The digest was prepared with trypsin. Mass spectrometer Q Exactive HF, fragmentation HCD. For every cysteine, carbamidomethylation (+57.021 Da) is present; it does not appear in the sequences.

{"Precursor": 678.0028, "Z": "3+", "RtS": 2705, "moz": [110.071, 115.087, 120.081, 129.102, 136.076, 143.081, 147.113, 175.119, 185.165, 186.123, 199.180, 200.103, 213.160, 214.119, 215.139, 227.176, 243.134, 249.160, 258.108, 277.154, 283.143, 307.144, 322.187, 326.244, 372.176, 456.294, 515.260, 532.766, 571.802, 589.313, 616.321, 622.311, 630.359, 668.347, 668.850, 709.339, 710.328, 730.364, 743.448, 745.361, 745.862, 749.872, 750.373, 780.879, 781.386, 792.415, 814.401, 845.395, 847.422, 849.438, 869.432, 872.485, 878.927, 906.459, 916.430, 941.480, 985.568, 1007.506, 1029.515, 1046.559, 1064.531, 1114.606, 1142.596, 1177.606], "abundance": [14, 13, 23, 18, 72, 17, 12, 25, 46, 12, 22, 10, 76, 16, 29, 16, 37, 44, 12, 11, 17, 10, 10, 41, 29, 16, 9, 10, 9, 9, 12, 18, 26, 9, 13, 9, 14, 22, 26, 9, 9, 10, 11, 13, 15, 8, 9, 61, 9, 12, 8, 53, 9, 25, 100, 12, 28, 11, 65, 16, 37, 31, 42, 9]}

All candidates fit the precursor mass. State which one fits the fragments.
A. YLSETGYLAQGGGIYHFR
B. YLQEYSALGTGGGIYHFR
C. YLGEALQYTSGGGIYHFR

B: YLQEYSALGTGGGIYHFR. Ion types: b and y; matched: 7 for A, 15 for B and 8 for C.

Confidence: confident
Fragment matches: imm H 110.071 | imm F 120.081 | imm Y 136.076 | y1 175.119 | a2 249.160 | b2 277.154 | y2 322.187 | y10++ 532.766 | y11++ 589.313 | y12-NH3++ 616.321 | y4 622.311 | y13++ 668.347 | y13++ isotope 668.850 | y14++ 749.872 | y14++ isotope 750.373 | y6 792.415 | y15++ 814.401 | y7 849.438 | y16-H2O++ 869.432 | y8 906.459 | y9 1007.506 | y10 1064.531 | y11 1177.606
Probable second peptide in the scan: LEEIEIEVVQR/2 at m/z 678.87, with b2 243.134 | b3 372.176 | y5 630.359 | y7 872.485 | y8 985.568 | y9 1114.606